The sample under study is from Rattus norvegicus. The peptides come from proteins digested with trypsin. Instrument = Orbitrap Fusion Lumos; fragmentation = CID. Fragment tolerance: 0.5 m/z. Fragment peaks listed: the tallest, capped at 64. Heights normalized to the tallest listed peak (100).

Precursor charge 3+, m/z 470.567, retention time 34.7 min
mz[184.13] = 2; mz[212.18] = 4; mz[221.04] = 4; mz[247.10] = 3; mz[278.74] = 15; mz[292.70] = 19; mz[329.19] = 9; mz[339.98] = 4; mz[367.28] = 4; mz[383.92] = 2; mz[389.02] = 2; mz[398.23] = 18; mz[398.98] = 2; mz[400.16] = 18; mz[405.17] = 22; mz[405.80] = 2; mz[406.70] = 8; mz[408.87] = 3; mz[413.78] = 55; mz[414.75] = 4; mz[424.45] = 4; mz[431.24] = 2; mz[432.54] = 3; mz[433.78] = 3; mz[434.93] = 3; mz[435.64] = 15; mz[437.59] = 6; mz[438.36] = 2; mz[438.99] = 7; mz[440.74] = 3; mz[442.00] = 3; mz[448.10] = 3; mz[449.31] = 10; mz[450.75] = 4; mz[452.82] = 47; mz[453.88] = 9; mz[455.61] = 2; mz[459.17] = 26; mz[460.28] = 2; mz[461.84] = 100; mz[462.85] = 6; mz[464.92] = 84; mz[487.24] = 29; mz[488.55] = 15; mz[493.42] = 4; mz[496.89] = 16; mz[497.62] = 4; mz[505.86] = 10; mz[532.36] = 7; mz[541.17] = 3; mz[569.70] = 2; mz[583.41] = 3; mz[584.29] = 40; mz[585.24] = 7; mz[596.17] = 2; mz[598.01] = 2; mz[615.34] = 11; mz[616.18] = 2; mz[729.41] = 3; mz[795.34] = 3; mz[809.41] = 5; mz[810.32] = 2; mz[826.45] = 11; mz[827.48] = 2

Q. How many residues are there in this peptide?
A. It contains 11 residues.

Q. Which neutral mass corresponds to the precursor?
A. First m/z − 1.00728, then × 3: 1408.679 Da.

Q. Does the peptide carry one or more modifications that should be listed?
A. Yes. On the peptide: a TMT 6/10/11-plex tag on the N-terminus and carbamidomethylation on C3.

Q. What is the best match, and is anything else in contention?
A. (+229.16)-HGC(+57.02)PNQSAGPR
Est. probability: 99%

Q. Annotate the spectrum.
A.
mz,ion
329.19,y3
400.16,y4
487.24,y5
615.34,y6
729.41,y7
826.45,y8
413.78,y8^2+
367.28,b1
184.13,b1^2+
584.29,b3
292.70,b3^2+
795.34,b5
398.23,b5^2+
505.86,b7^2+
496.89,b7-18^2+
405.17,y8-17^2+ or y8-18^2+
464.92,p-18^3+
585.24,b3 iso1
616.18,y6 iso1
827.48,y8 iso1

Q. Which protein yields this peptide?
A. Hypothetical LOC298077 (Stra6l, A6IJA5), residues 565 to 575.